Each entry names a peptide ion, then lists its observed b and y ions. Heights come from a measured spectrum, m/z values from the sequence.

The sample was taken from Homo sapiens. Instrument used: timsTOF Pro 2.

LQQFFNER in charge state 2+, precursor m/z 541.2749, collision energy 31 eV
242.150 184 b2
370.208 184 b3
418.204 526 y3
565.273 559 y4
712.341 999 y5
840.400 690 y6
968.458 309 y7

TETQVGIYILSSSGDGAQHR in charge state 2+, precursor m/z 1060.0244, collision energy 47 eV
332.145 80 b3
440.236 306 y3
460.204 153 b4
511.274 547 y4
559.272 321 b5
568.295 87 y5
616.294 438 b6
683.322 73 y6
729.378 496 b7
740.343 445 y7
827.375 168 y8
892.441 460 b8
914.407 73 y9
1001.440 314 y10
1005.525 262 b9
1114.524 999 y11
1118.609 73 b10
1227.608 168 y12
1390.671 343 y13
1503.755 87 y14
1551.754 73 b15
1560.776 80 y15
1659.845 190 y16

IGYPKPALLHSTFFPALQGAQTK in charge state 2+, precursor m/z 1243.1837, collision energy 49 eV
504.278 244 y5
913.510 975 y9
953.582 634 b9
1090.641 999 b10
1278.720 268 b12